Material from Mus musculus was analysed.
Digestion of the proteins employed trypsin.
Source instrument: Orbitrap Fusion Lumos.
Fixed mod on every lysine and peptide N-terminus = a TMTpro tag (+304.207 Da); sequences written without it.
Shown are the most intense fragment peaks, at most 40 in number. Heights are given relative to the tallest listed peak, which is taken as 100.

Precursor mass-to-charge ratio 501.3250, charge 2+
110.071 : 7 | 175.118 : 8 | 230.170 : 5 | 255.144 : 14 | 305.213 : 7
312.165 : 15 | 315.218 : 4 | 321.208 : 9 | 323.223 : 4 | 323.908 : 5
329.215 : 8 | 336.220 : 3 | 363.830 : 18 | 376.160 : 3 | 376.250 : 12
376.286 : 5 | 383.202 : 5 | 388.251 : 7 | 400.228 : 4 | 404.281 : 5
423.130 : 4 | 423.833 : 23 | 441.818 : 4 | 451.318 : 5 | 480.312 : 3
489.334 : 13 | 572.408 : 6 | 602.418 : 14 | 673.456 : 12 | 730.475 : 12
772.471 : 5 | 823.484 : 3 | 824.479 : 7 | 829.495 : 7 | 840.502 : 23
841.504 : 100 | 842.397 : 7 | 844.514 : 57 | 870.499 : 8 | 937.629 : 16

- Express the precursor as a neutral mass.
  (m/z − 1.00728) × 2 = 1000.635 Da.

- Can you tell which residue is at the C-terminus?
  Residue: arginine (R).

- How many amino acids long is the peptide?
  7 residues in total.

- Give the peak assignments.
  [(175.118, "y1+"), (400.228, "y4+"), (376.250, "b1+"), (489.334, "b2+"), (602.418, "b3+"), (673.456, "b4+"), (730.475, "b5+"), (255.144, "y2-NH3+"), (312.165, "y3-NH3+"), (383.202, "y4-NH3+"), (305.213, "tag ion")]

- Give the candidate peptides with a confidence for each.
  {"ALLAGPR": "99%"}

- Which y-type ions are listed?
  y1 and y4.

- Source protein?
  Natriuretic peptides A (Nppa, P05125), residues 116 to 122.